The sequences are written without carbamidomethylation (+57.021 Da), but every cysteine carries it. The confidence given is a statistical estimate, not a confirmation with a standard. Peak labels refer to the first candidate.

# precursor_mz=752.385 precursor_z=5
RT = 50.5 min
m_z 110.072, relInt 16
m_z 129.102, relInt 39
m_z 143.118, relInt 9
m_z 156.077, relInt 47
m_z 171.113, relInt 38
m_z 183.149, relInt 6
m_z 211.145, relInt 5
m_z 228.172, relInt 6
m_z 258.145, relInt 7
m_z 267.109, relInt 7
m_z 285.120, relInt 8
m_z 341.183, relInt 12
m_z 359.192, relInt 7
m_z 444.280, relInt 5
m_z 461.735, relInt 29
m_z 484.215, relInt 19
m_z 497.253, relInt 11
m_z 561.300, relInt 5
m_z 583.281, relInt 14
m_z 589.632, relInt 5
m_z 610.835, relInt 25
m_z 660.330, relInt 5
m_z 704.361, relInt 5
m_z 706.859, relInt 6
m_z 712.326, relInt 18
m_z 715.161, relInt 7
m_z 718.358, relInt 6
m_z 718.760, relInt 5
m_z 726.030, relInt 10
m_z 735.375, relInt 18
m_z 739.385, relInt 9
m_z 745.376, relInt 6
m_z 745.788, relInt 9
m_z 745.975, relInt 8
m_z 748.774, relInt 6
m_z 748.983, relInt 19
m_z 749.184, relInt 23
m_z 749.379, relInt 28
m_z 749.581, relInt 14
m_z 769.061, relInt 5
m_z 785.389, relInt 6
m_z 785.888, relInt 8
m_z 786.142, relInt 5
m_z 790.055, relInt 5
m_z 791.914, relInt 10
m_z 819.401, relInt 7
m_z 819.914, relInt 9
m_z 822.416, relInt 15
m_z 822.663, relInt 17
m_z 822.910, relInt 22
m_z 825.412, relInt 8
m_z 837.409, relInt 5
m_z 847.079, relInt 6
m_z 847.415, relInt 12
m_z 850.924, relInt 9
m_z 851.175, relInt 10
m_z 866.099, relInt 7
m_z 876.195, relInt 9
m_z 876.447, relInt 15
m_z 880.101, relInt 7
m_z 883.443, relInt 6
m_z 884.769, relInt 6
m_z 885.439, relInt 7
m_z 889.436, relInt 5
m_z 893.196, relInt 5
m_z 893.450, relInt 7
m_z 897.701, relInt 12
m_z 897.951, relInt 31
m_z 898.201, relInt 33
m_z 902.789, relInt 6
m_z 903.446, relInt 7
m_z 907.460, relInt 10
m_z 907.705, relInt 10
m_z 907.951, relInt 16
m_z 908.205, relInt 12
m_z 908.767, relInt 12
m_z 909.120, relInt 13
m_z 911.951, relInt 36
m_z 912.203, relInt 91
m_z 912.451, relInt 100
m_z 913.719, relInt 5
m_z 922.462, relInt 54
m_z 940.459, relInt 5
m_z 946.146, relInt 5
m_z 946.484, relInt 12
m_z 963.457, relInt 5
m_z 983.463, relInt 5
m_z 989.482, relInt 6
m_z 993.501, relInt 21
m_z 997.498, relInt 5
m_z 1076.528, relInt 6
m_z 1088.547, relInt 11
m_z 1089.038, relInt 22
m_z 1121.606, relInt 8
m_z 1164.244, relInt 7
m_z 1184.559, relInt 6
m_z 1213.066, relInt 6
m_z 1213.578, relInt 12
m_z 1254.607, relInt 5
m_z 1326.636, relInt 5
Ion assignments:
110.072 immonium H
143.118 a2
156.077 y1
171.113 b2
258.145 b3
267.109 y2-H2O
285.120 y2
341.183 b4-H2O
359.192 b4
461.735 y8^2
484.215 y4
497.253 y9^2
561.300 y10^2
583.281 y5
610.835 y11^2
712.326 y6
718.358 y32^5
726.030 y20^3
739.385 y14^2
748.774 p-H2O^5
748.983 p-NH3^5
749.184 p-NH3^5 iso1
749.379 p-NH3^5 iso2
749.581 p-NH3^5 iso3
791.914 b14^2
819.401 y15^2
825.412 y7
883.443 y16^2
922.462 y8
946.146 b26^3
946.484 b26^3 iso1
989.482 y18^2
993.501 y9
1076.528 b10
1088.547 y20^2
1326.636 b12
Best candidate: IGSTIFGERDYSKKPTPDKCAADVKAPLEVAQEH (confidence 99%)
Molecular formula: C164H261N45O54S
Monoisotopic mass: 3756.8781 Da
Measured neutral mass: 3756.889 Da
Residues whose order the peaks leave open: I1-G2, I5-D10, Y11-S12, P15-T16, P17-D18, A21-D23, A31-Q32

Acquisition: Sample species: Homo sapiens. Experimental condition: extract: whole proteome; method: triplex SILAC (light/medium/heavy), basic reversed-phase fractionation, Q Exactive; silac mix: light DMSO, medium lenalidomide 1 uM, heavy lenalidomide 10 uM; fraction: 10. Fragmentation method: HCD.